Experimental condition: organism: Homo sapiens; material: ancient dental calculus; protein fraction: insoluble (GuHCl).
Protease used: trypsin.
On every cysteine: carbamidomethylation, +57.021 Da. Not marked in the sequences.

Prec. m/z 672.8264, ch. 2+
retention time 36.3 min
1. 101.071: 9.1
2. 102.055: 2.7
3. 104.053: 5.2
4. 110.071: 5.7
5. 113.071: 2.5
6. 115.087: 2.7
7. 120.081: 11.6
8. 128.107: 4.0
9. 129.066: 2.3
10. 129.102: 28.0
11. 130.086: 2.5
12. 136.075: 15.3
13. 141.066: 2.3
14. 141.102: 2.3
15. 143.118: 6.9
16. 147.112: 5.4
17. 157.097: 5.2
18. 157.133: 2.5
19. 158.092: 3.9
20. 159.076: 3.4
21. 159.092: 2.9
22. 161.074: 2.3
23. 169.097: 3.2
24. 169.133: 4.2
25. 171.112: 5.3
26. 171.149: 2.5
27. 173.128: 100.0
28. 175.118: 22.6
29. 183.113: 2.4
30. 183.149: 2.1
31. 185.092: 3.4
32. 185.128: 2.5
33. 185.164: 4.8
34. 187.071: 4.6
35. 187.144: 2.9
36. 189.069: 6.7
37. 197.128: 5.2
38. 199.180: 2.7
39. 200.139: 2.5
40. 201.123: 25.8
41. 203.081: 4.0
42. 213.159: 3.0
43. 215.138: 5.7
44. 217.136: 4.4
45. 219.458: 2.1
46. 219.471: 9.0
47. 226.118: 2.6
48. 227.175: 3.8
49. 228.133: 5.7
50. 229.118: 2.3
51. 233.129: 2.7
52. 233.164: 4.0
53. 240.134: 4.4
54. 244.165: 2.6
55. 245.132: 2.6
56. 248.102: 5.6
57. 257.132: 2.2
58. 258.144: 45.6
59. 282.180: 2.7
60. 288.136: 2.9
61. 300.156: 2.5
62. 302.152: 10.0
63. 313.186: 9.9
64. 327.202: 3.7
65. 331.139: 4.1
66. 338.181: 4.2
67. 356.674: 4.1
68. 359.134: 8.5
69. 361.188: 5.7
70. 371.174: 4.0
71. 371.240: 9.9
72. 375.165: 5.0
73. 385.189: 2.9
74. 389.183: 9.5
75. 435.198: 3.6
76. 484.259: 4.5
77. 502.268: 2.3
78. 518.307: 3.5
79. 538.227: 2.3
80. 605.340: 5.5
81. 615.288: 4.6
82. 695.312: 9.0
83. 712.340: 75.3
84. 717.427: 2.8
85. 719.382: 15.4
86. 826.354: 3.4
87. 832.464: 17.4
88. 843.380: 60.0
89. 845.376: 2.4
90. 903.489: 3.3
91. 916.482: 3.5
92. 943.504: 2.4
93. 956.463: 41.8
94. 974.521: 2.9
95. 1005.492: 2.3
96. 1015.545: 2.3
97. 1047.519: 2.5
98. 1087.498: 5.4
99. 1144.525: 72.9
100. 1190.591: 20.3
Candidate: TVGMIMPYNYR
How sure: firm
PTMs: none; Theoretical neutral mass: 1343.6366 Da; Precursor error: +1.2 ppm; Share of listed intensity explained: 67%; Bond coverage: 8 of 10; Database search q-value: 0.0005; Neutral mass: 1343.638 Da
Marked peaks: 175.118 -> y1, 338.181 -> y2, 615.288 -> y4, 712.340 -> y5, 356.674 -> y5 2+, 843.380 -> y6, 956.463 -> y7, 1087.498 -> y8, 1144.525 -> y9, 201.123 -> b2, 258.144 -> b3, 389.183 -> b4, 502.268 -> b5, 158.092 -> y1-NH3, 435.198 -> y3-NH3, 695.312 -> y5-NH3, 826.354 -> y6-NH3, 183.113 -> b2-H2O, 240.134 -> b3-H2O, 371.174 -> b4-H2O, 484.259 -> b5-H2O, 173.128 -> a2, 361.188 -> a4, 129.102 -> internal VG-CO, 157.097 -> internal VG, 161.074 -> internal GM-CO, 189.069 -> internal GM, 217.136 -> internal MI-CO, 245.132 -> internal MI, 288.136 -> internal VGM, 302.152 -> internal GMI, 375.165 -> internal PYN, 538.227 -> internal PYNY, 104.053 -> Imm-M, 136.075 -> Imm-Y